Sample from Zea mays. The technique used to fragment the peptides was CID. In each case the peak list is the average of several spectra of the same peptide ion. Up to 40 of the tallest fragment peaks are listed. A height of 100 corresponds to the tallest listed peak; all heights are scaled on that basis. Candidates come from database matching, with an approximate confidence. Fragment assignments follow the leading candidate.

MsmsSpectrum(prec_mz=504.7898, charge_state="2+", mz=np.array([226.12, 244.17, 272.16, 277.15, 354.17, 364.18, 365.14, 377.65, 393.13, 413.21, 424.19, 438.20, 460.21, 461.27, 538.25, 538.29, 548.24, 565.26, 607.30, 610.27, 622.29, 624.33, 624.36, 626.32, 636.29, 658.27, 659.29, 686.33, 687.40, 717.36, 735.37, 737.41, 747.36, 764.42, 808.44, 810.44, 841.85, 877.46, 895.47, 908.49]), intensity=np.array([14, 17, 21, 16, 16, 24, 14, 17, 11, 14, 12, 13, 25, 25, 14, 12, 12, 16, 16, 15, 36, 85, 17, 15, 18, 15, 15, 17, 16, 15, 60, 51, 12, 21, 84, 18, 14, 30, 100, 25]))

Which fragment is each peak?
* 461.27 = y4+
* 624.33 = y5+
* 737.41 = y6+
* 808.44 = y7+
* 895.47 = y8+
* 272.16 = b3+
* 607.30 = y5-NH3+
* 877.46 = y8-H2O+
* 277.15 = internal LY
* 365.14 = internal YNS

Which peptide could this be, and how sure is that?
1) LSALYNSLK (confident)

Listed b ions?
b3.

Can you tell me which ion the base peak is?
The identity of the m/z 895.47 peak is y8+: the last 8 residues (SALYNSLK), charge 1+.